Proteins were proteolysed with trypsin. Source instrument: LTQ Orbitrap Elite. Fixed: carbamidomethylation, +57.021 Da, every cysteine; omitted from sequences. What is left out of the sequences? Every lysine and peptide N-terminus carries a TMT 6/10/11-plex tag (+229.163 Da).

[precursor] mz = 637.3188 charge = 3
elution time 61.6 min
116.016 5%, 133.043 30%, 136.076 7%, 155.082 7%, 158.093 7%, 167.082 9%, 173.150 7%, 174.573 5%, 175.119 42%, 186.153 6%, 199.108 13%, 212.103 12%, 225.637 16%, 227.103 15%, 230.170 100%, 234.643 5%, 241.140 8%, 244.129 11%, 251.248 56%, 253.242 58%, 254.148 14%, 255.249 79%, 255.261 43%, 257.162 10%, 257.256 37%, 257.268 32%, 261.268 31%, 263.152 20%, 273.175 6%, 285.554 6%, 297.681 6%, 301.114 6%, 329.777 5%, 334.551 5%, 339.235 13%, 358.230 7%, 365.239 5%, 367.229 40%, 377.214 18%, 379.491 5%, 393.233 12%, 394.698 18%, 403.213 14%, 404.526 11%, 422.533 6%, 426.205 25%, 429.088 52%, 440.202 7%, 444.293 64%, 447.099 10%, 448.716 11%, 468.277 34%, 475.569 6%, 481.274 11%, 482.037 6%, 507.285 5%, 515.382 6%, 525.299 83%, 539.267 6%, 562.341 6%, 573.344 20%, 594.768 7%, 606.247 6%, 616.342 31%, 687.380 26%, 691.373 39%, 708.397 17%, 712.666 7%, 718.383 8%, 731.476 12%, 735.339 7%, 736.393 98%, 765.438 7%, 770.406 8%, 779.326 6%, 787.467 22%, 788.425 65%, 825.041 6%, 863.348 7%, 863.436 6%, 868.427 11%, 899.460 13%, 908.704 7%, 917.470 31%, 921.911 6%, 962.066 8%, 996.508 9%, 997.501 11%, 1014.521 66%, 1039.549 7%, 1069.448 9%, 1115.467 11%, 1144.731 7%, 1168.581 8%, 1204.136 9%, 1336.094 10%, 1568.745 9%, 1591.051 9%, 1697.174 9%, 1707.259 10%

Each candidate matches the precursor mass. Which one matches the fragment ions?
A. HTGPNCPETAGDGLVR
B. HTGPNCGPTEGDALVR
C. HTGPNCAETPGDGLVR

HTGPNCPETAGDGLVR, labeled A. For the b and y ions, the match counts are 14 for A, 11 for B and 12 for C.

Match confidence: 99%
Annotation: 230.170 is cleaved tag | 736.393 is b5 | 525.299 is b3 | 1014.521 is y10 | 788.425 is y8 | 444.293 is y4 | 175.119 is y1 | 367.229 is b1 | 468.277 is b2 | 917.470 is y9 | 616.342 is y6 | 133.043 is immonium C(cam) | 687.380 is y7 | 263.152 is b3^2 | 708.397 is a5 | 225.637 is b2-H2O^2 | 227.103 is internal PE | 254.148 is b3-H2O^2 | 899.460 is y9-H2O | 199.108 is internal PE-CO | 339.235 is a1 | 212.103 is internal PN | 448.716 is b6^2 | 997.501 is y10-NH3 | 257.162 is y2-NH3 | 996.508 is y10-H2O | 718.383 is b5-H2O | 155.082 is internal GP | 440.202 is b6-NH3^2 | 158.093 is y1-NH3 | 301.114 is internal AGDG | 234.643 is b2^2 | 507.285 is b3-H2O